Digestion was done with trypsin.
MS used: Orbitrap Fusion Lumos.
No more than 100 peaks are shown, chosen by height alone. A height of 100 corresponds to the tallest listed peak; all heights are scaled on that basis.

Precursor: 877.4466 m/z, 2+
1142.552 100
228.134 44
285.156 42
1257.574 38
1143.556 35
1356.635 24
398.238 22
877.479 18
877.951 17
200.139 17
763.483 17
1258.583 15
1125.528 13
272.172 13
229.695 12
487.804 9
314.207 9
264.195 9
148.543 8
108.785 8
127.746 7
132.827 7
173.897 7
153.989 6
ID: NLGLVDPNSTSGNNVPR (0.90)
Share of listed intensity explained: 73% | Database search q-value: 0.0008 | Measured neutral mass: 1752.879 Da | Stretches of unproven order: N1-L2, P7-V15, P16-R17
Peak identities: 272.172: y2, 1142.552: y11, 1257.574: y12, 1356.635: y13, 228.134: b2, 285.156: b3, 398.238: b4, 1125.528: y11-NH3, 200.139: a2, 1143.556: y11 iso1, 1258.583: y12 iso1